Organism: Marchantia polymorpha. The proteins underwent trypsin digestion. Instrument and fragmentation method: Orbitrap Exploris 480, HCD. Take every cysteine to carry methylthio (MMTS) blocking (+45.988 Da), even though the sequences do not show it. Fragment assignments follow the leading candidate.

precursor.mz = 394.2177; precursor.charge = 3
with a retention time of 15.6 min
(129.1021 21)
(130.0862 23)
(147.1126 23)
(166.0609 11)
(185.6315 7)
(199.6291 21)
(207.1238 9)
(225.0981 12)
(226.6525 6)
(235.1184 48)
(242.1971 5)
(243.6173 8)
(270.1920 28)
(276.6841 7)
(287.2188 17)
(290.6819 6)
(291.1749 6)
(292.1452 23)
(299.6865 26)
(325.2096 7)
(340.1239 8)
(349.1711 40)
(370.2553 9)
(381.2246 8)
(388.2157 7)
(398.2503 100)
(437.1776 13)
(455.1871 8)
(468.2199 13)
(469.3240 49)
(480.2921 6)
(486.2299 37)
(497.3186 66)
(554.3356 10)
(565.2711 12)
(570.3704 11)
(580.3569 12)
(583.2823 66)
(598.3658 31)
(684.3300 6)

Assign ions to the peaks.
398.2503 is b(3), 497.3186 is b(4), 583.2823 is y(5), 469.3240 is a(4), 235.1184 is internal-PH, 349.1711 is y(3), 486.2299 is y(4), 598.3658 is b(5), 270.1920 is b(2), 299.6865 is b(5)²⁺, 147.1126 is y(1), 130.0862 is y(1)-NH3, 292.1452 is y(5)²⁺, 129.1021 is y(1)-H2O, 199.6291 is b(3)²⁺, 437.1776 is internal-PHSD, 468.2199 is y(4)-H2O, 580.3569 is b(5)-H2O, 565.2711 is y(5)-H2O, 225.0981 is internal-HS, 570.3704 is a(5), 370.2553 is a(3), 207.1238 is internal-PH-CO, 243.6173 is y(4)²⁺, 340.1239 is internal-HSD, 381.2246 is b(3)-NH3, 388.2157 is p-H2O³⁺, 480.2921 is b(4)-NH3, 290.6819 is b(5)-H2O²⁺, 291.1749 is b(5)-NH3²⁺, 684.3300 is y(6), 242.1971 is a(2)

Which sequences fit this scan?
#1 RLQVTPHSDK, very high

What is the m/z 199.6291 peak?
m/z 199.6291 is labelled b(3)²⁺, which refers to the first 3 residues (RLQ), charge 2+.

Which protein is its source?
Protein kinase domain-containing protein (AXG93_1629s1070, A0A176WDN2), residues 483 to 492.

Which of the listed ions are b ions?
b2, b3, b4 and b5.